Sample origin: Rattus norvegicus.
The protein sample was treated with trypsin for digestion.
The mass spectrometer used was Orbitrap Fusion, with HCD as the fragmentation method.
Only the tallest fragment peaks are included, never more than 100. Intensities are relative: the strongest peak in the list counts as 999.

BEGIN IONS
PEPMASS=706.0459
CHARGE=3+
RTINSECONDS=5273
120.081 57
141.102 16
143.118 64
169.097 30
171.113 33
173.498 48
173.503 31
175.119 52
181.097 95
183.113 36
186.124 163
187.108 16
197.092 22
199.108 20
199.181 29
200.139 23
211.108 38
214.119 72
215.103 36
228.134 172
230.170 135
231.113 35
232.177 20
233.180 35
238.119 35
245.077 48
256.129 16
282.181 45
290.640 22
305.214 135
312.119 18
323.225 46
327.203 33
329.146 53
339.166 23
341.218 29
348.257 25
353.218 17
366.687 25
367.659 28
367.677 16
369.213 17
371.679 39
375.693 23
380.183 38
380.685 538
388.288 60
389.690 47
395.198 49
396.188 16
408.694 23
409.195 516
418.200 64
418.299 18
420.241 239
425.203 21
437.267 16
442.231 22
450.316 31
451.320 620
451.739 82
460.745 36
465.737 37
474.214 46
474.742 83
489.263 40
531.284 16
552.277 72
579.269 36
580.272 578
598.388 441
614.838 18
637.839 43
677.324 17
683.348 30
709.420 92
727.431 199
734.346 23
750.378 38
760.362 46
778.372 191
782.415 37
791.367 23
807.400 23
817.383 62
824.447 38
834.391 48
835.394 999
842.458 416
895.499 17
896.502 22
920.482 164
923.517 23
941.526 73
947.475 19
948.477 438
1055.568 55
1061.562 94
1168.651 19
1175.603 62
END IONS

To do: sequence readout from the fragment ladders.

Precursor m/z = 706.0459, charge = 3+, neutral mass = 2115.116 Da.

Stepping through the y ions from the C-terminus, beginning from water plus a proton (19.018):
y1 451.320: +432.302 = K(+304.21)
y2 598.388: +147.068 = F
y3 727.431: +129.043 = E
y4 842.458: +115.027 = D
y5 941.526: +99.068 = V
y6 1055.568: +114.042 = N
y7 1168.651: +113.083 = L/I
Gap from the last y ion to MH+: 947.47 = a stretch that the mass alone does not identify

Take a proton (1.007) as the start and read the b series from the N-terminus:
b1 420.241: +419.234 = D with the terminal +304.21
b2 580.272: +160.031 = C(+57.02)
b3 677.324: +97.052 = P
b4 778.372: +101.048 = T
b5 835.394: +57.022 = G
b6 948.477: +113.083 = L/I
b7 1061.562: +113.085 = L/I
b8 1175.603: +114.041 = N

Sequence matched: [TMTpro]-DC[Carbamidomethyl]PTGILNVDEFK[TMTpro] (theoretical mass 2115.117 Da). The steps do not tell L from I, so the letters chosen there are not shown by the ladders.

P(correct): 99%
Peaks accounted for: [(451.320, "y1"), (598.388, "y2"), (727.431, "y3"), (842.458, "y4"), (941.526, "y5"), (1055.568, "y6"), (1168.651, "y7"), (420.241, "b1"), (580.272, "b2"), (677.324, "b3"), (778.372, "b4"), (835.394, "b5"), (948.477, "b6"), (1061.562, "b7"), (1175.603, "b8"), (709.420, "y3-H2O"), (824.447, "y4-H2O"), (923.517, "y5-H2O"), (760.362, "b4-H2O"), (817.383, "b5-H2O"), (552.277, "a2"), (750.378, "a4"), (807.400, "a5"), (920.482, "a6"), (143.118, "int GI-CO"), (171.113, "int GI"), (181.097, "int PT-H2O"), (186.124, "int NV-CO"), (187.108, "int VD-CO"), (199.108, "int PT"), (200.139, "int LN-CO"), (214.119, "int NV"), (215.103, "int VD"), (228.134, "int LN"), (238.119, "int PTG-H2O"), (245.077, "int DE"), (256.129, "int PTG"), (327.203, "int LNV"), (329.146, "int NVD"), (341.218, "int ILN"), (369.213, "int PTGI"), (442.231, "int LNVD"), (120.081, "F immonium"), (305.214, "whole tag")]